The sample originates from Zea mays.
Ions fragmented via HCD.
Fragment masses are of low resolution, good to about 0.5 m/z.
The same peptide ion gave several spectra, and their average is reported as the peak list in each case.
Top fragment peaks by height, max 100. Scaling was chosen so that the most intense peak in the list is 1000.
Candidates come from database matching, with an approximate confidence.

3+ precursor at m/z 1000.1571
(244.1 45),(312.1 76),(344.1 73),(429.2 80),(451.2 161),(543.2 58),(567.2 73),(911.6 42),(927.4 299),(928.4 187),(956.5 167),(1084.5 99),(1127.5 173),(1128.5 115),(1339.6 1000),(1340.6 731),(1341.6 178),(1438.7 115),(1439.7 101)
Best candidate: EVVTELDAVAGFSEIVPDTVVFDDFER (fairly high)
Calculated mass: 2997.4495 Da
Matched intensity: 86%
Cleavages seen: 8 of 26
Residues the ladder does not order: E1-T4, E5-V9, A10-G11, F12-I15, P17-D18, T19-V20, V21-D24, F25-R27
Peaks accounted for: 1339.6 y11, 1340.6 y11 isotope, 927.4 y7, 928.4 y7 isotope, 1127.5 y9, 956.5 b9, 451.2 y3, 1128.5 y9 isotope, 1438.7 y12, 1439.7 y12 isotope, 1084.5 b11, 429.2 b4